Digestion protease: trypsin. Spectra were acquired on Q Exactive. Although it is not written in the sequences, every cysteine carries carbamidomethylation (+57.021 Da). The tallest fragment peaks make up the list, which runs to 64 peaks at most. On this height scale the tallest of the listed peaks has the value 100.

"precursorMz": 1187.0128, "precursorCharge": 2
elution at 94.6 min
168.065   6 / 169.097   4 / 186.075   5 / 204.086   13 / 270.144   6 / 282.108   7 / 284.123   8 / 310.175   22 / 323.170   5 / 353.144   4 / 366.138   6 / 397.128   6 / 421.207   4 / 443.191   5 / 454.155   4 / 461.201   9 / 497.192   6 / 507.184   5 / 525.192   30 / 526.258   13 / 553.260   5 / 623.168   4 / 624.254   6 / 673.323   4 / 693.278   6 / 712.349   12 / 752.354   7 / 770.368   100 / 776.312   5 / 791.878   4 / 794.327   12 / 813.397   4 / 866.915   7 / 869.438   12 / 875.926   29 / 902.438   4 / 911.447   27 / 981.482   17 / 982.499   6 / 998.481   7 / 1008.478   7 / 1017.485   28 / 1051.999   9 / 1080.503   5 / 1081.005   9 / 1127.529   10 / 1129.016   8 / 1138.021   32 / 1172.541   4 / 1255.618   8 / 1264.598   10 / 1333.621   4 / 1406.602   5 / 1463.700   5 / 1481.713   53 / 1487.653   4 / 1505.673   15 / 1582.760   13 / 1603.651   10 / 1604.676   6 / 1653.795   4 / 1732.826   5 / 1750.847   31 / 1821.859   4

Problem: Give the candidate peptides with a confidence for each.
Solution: DGS[+79.9663]PDAPATPEKEEVPFSEYK (secure)

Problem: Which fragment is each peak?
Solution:
* 169.097 = int(AP)
* 270.144 = int(PAT)
* 284.123 = int(PDA)
* 310.175 = y2+
* 421.207 = y3-H2O+
* 454.155 = b5-H3PO4+
* 461.201 = int(PFSE)
* 525.192 = b6-H3PO4+
* 553.260 = int(PDAPAT)
* 623.168 = b6+
* 673.323 = y5+
* 693.278 = b8-H3PO4+
* 712.349 = int(PEKEEV)
* 752.354 = y6-H2O+
* 770.368 = y6+
* 791.878 = y13++
* 794.327 = b9-H3PO4+
* 866.915 = y15-H2O++
* 869.438 = y7+
* 875.926 = y15++
* 902.438 = y16-H2O++
* 911.447 = y16++
* 998.481 = y8+
* 1008.478 = y18-H2O++
* 1017.485 = y18++
* 1051.999 = y19-H3PO4++
* 1080.503 = y20-H3PO4++
* 1081.005 = y20-H3PO4++ 13C
* 1127.529 = y9+
* 1138.021 = p-H3PO4++
* 1255.618 = y10+
* 1406.602 = b14-H3PO4+
* 1463.700 = y12-H2O+
* 1481.713 = y12+
* 1505.673 = b15-H3PO4+
* 1582.760 = y13+
* 1603.651 = b15+
* 1653.795 = y14+
* 1732.826 = y15-H2O+
* 1750.847 = y15+

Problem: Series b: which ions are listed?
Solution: b6 and b15.

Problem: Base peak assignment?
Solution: Assignment for m/z 770.368: y6+, i.e. the last 6 residues (PFSEYK), charge 1+.